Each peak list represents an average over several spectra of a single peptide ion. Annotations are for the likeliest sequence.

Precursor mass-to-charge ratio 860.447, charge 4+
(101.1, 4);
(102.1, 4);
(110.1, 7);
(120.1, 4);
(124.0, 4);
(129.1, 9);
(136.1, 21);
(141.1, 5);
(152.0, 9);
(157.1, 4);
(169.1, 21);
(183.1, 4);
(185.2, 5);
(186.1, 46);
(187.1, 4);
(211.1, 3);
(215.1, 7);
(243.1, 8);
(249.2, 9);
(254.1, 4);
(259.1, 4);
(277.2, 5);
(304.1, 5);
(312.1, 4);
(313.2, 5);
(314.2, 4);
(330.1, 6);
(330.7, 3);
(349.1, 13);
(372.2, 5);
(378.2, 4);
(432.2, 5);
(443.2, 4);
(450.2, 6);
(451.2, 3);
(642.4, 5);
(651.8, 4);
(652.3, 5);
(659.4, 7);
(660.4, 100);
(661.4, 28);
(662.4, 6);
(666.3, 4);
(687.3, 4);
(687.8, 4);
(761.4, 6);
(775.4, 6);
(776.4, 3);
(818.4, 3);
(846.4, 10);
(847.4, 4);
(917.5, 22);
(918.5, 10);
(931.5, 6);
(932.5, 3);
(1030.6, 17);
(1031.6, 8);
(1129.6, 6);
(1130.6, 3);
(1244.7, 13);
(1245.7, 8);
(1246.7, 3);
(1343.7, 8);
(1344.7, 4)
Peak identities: 249.2 (y3^2 +HQR[Carbamidomethyl]), 1030.6 (y18^2), 186.1 (b1 +[Carbamidomethyl]-Q), 349.1 (b2 +Y), 660.4 (b5 +LTP), 215.1 (y1-17), 642.4 (b5-18), 110.1 (Imm-H), 136.1 (Imm-Y), 661.4 (b5 isotope)
Match: [Carbamidomethyl]-QYLTPSEHNPVGLLEEALVDVIAADPIHQR[Carbamidomethyl] - low

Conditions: In terms of species, the sample is from Escherichia coli. How were the ions fragmented? By HCD. Fragments were measured at unit resolution, so match them within 0.5 m/z.